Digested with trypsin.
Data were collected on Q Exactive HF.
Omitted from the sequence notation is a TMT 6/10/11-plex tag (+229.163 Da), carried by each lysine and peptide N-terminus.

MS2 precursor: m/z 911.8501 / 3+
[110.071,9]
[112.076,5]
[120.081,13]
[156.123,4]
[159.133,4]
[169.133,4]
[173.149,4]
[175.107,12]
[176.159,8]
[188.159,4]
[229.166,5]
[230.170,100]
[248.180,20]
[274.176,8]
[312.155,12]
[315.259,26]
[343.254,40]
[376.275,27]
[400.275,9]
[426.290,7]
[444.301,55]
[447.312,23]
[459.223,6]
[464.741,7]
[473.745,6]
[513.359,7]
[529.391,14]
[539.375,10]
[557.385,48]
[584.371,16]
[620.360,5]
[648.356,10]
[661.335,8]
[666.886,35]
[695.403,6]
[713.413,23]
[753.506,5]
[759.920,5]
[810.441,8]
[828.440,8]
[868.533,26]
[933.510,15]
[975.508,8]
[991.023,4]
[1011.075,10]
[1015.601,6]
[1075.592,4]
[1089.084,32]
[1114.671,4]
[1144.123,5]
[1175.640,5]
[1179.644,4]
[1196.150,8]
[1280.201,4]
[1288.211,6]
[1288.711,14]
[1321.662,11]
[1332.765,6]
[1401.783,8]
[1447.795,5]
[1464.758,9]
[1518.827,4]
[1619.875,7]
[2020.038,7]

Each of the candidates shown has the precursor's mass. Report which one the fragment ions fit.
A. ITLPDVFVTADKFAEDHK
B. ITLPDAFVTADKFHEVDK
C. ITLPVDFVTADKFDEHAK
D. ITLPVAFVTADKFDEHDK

Selected: C, ITLPVDFVTADKFDEHAK. The b and y ion matches total 21 for A, 7 for B, 29 for C and 9 for D.

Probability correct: 0.99
Fragment ions: y(1) at 376.275, y(2) at 447.312, y(3) at 584.371, y(4) at 713.413, y(5) at 828.440, y(6) at 975.508, y(7) at 1332.765, y(7)^2 at 666.886, y(8) at 1447.795, y(9) at 1518.827, y(9)^2 at 759.920, y(10) at 1619.875, y(10)^2 at 810.441, y(12)^2 at 933.510, y(13)^2 at 991.023, y(15)^2 at 1089.084, y(17)^2 at 1196.150, b(1) at 343.254, b(2) at 444.301, b(3) at 557.385, b(5) at 753.506, b(6) at 868.533, b(7) at 1015.601, b(8) at 1114.671, b(11) at 1401.783, b(14)^2 at 1011.075, b(15)^2 at 1075.592, b(16)^2 at 1144.123, b(17)^2 at 1179.644, y(4)-18 at 695.403, b(2)-18 at 426.290, b(3)-18 at 539.375, a(1) at 315.259, a(3) at 529.391, PVD internal at 312.155, PVDF internal at 459.223, DKF internal at 620.360, imm. H at 110.071, imm. F at 120.081, tag ion at 230.170